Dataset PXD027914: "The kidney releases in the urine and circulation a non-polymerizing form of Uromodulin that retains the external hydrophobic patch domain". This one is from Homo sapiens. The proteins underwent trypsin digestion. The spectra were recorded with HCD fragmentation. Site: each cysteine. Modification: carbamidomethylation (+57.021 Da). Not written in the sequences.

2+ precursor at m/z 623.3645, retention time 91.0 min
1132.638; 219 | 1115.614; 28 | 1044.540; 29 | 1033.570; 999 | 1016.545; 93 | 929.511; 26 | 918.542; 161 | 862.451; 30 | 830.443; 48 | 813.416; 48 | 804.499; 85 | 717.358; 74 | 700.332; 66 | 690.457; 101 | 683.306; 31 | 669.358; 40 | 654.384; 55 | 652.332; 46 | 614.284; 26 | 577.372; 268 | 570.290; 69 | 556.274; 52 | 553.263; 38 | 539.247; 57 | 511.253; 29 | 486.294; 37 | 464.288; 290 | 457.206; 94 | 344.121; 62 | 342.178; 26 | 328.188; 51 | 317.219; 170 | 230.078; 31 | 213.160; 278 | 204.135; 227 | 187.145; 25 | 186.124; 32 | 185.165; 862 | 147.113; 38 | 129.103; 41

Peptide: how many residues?
Length: 11 residues.

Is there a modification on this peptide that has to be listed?
Modifications to report: none.

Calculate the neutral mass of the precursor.
1244.714 Da. Working: subtract the proton mass 1.00728 from the m/z, then multiply by 2.

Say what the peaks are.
[(147.11, "y1+ +K"), (204.14, "y2+ +G"), (317.22, "y3+ +L"), (464.29, "y4+ +F"), (577.37, "y5+ +L"), (690.46, "y6+ +I"), (804.50, "y7+ +N"), (918.54, "y8+ +N"), (1033.57, "y9+ +D"), (1132.64, "y10+ +V"), (213.16, "b2+ +IV"), (328.19, "b3+ +D"), (556.27, "b5+ +NN"), (669.36, "b6+ +I"), (929.51, "b8+ +LF"), (129.10, "y1-H2O+"), (186.12, "y2-H2O+"), (1016.55, "y9-NH3+"), (1115.61, "y10-NH3+"), (539.25, "b5-NH3+"), (652.33, "b6-NH3+"), (185.17, "a2+"), (230.08, "int(DN)"), (342.18, "int(NNI)"), (344.12, "int(DNN)"), (457.21, "int(DNNI)")]

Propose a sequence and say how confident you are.
1. IVDNNILFLGK (prob. 0.99)